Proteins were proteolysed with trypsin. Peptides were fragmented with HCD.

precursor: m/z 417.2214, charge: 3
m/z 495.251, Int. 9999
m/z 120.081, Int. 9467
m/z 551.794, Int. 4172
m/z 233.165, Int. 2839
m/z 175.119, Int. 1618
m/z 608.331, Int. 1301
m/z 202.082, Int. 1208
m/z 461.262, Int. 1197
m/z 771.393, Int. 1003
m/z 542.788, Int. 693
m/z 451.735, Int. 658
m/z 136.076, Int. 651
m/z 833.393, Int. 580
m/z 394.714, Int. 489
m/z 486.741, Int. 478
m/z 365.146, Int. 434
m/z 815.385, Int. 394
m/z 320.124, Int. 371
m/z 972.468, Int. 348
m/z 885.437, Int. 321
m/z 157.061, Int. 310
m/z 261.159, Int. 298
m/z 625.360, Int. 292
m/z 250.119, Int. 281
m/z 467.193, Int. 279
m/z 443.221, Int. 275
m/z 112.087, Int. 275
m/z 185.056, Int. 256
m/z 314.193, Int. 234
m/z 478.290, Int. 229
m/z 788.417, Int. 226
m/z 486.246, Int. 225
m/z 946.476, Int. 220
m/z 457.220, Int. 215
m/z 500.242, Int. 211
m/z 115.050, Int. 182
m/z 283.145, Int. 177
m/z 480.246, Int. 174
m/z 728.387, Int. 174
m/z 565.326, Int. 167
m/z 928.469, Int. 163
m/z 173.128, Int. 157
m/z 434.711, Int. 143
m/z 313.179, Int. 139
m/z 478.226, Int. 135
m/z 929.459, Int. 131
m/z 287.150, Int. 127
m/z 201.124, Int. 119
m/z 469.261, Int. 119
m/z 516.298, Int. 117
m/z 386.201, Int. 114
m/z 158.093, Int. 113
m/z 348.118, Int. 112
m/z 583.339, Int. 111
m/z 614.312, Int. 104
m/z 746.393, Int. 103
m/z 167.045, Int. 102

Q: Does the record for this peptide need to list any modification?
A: No, none.

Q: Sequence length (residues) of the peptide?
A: A total of 9 residues.

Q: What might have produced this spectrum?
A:
- FLSNYFFRR (prob. 0.99)

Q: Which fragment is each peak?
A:
| m/z | ion |
|---|---|
| 112.087 | imm(R-NH3) |
| 120.081 | imm(F) |
| 136.076 | imm(Y) |
| 158.093 | y1-NH3 |
| 173.128 | LS-CO internal |
| 175.119 | y1 |
| 201.124 | LS internal |
| 202.082 | SN internal |
| 233.165 | a2 |
| 261.159 | b2 |
| 313.179 | y4 2+ |
| 314.193 | y2-NH3 |
| 365.146 | SNY internal |
| 386.201 | y5-NH3 2+ |
| 394.714 | y5 2+ |
| 443.221 | y6-NH3 2+ |
| 451.735 | y6 2+ |
| 461.262 | y3-NH3 |
| 478.226 | LSNY internal |
| 478.290 | y3 |
| 486.246 | y7-H2O 2+ |
| 486.741 | y7-NH3 2+ |
| 495.251 | y7 2+ |
| 542.788 | y8-H2O 2+ |
| 551.794 | y8 2+ |
| 608.331 | y4-NH3 |
| 614.312 | YFFR internal |
| 625.360 | y4 |
| 771.393 | y5-NH3 |
| 788.417 | y5 |
| 885.437 | y6-NH3 |
| 972.468 | y7-NH3 |